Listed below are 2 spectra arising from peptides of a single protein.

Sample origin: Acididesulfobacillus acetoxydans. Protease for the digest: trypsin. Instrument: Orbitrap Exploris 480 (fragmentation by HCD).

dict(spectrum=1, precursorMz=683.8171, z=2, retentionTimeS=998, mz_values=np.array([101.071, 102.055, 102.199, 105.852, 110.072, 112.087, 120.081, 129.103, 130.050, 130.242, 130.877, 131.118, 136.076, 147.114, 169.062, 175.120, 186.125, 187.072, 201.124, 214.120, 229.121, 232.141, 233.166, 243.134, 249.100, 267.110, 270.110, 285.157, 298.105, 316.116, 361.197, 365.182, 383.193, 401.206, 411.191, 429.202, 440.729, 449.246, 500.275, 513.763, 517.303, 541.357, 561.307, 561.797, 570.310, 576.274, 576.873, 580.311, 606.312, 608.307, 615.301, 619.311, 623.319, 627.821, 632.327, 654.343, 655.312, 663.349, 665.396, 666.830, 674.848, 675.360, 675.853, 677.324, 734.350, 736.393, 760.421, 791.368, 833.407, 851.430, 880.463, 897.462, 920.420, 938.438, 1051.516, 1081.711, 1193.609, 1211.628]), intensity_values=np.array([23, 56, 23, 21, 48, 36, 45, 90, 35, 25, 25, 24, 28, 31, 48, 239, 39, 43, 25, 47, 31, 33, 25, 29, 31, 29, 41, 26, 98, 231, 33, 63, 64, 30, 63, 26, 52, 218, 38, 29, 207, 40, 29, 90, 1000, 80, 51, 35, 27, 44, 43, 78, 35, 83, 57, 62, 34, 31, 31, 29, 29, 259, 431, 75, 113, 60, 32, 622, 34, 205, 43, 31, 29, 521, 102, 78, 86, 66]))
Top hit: EGEIFGGTGTGEGR
Probability correct: 0.99
Other contenders: none close
Fragment ions: y1 at 175.120 | y2 at 232.141 | y7 at 677.324 | y8 at 734.350 | y10 at 938.438 | y11 at 1051.516 | b2 at 187.072 | b3 at 316.116 | b4 at 429.202 | b5 at 576.274 | b8 at 791.368 | y10-H2O at 920.420 | b2-H2O at 169.062 | b3-H2O at 298.105 | b4-H2O at 411.191 | a1 at 102.055 | a4 at 401.206 | R-NH3 immonium at 112.087 | F immonium at 120.081

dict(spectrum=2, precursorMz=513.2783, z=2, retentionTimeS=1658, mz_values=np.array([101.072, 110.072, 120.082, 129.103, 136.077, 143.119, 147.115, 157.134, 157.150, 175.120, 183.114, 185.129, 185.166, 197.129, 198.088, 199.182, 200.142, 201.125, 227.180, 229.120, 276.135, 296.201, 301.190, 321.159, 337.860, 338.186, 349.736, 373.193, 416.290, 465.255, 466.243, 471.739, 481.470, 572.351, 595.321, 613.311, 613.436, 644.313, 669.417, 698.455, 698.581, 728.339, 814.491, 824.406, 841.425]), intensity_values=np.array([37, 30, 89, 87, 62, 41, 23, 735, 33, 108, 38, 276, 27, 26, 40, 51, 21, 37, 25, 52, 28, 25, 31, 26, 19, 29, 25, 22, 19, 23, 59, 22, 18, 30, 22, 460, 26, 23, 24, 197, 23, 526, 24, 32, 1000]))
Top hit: AILDFQYR
Probability correct: 0.99
Other contenders: none close
Fragment ions: y1 at 175.120 | y2 at 338.186 | y3 at 466.243 | y4 at 613.311 | y5 at 728.339 | y6 at 841.425 | b2 at 185.129 | y2-NH3 at 321.159 | y6-NH3 at 824.406 | a2 at 157.134 | int(LD-CO) at 201.125 | int(LD) at 229.120 | int(FQ) at 276.135 | Q immonium at 101.072 | F immonium at 120.082 | Y immonium at 136.077

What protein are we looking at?
CRISPR-associated protein Cmr1 (DEACI_0434, A0A8S0Y046).

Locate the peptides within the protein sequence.
AILDFQYR (2-9), EGEIFGGTGTGEGR (55-68).

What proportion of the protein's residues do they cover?
7%, that is 22 of 303 residues.